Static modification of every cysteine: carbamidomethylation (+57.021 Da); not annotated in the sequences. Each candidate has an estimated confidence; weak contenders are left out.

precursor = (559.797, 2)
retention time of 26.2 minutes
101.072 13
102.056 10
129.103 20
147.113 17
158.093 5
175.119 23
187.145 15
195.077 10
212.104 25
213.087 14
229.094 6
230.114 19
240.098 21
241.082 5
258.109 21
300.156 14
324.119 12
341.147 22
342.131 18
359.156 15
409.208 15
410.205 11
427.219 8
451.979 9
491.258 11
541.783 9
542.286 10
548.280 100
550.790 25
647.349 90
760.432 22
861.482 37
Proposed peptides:
- QETIVGGGTTR (confidence 0.99)
Molecular formula: C45H79N15O18; Calculated mass: 1117.5728 Da; Intensity explained: 70%; Backbone bonds with an ion: 6 of 10; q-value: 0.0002; From protein: Collagen alpha-1(XIV) chain (COL14A1, A0A9L0RD15); Species: Equus caballus; Observed mass: 1117.579 Da; Order not shown by the fragments: Q1-E2, G7-T10
Assignments:
101.072 → a1
102.056 → immonium E
158.093 → y1-NH3
175.119 → y1
230.114 → a2
240.098 → b2-H2O
241.082 → b2-NH3
258.109 → b2
341.147 → b3-H2O
342.131 → b3-NH3
359.156 → b3
491.258 → y5
548.280 → y6
550.790 → p-H2O 2+
647.349 → y7
760.432 → y8
861.482 → y9

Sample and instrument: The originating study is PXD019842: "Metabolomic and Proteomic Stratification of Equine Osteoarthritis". The sample derives from Equus caballus. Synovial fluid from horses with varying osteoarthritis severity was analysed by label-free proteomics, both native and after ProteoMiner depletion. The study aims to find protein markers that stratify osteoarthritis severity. Sample conditions: material: synovial fluid; extract: ProteoMiner depleted. The digest was prepared with trypsin. Instrument = Q Exactive.